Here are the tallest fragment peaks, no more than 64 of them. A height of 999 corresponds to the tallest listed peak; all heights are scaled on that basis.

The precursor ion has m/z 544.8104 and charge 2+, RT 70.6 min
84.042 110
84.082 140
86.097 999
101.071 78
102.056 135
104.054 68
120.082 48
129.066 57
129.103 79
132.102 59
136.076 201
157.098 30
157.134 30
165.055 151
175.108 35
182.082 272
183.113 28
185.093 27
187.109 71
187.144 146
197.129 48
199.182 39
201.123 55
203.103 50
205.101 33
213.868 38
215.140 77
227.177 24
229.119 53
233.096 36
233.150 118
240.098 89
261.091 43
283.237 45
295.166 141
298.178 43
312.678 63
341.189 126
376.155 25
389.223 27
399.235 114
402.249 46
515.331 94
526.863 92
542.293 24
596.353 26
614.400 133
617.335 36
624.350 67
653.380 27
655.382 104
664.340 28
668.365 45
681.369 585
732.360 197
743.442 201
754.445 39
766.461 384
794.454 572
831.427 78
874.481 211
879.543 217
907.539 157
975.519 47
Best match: RLEPQGLLY, high, 98%
Elemental formula: C50H81N13O14 | Mass error: +3.4 ppm | Matched intensity: 57% | Source protein: Rho GTPase-activating protein SYDE1 (SYDE1, Q6ZW31) | Residues: 368-376 | Taxon: Homo sapiens | Observed mass: 1087.606 Da | Order taken from the database: R1-E3, P4-Q5
Peak labels:
86.10 imm. L/I
681.37 b6
794.45 b7
766.46 a7
182.08 y1
879.54 a8
136.08 imm. Y
907.54 b8
295.17 y2
102.06 imm. E
341.19 b6²⁺
399.24 b3
101.07 imm. Q
624.35 b5
312.68 b5²⁺
199.18 internal LL-CO
664.34 b6-NH3
596.35 a5
227.18 internal LL

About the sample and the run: Sampled organism(s): Homo sapiens. Sample conditions: extract: MHC class I immunoprecipitated peptides. The samples were not digested with a protease. Measured on orbitrap.